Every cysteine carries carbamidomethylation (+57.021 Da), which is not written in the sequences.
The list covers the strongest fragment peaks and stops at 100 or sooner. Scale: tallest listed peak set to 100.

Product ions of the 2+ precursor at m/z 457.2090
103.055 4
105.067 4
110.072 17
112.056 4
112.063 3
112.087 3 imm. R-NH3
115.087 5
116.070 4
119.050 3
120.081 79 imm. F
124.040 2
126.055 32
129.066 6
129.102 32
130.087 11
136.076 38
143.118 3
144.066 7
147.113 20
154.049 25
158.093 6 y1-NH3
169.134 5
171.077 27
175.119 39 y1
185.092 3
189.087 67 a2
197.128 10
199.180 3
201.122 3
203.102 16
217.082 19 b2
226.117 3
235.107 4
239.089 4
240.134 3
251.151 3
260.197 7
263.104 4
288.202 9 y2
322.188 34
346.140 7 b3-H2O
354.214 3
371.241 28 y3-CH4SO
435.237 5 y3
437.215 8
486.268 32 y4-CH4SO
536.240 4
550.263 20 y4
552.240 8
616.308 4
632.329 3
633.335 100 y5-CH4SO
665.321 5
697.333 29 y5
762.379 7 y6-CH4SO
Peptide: SEFDM(ox)LR [confident, 99%]
Modified residues: oxidation on M5
Calculated mass: 912.4011 Da
Bond coverage: 5 of 6
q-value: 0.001
Source protein: Ribosome-recycling factor (frr, S6A1F4)
Protein positions: 22-28
Neutral mass: 912.403 Da
Residues whose order the peaks leave open: S1-E2

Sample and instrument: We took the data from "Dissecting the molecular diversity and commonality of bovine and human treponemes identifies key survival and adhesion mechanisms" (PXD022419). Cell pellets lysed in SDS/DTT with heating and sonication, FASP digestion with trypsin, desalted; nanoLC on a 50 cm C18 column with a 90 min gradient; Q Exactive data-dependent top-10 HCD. Experimental condition: organism: Treponema pedis; material: cell pellet. The enzyme used for digestion was trypsin. Instrument of acquisition: Q Exactive.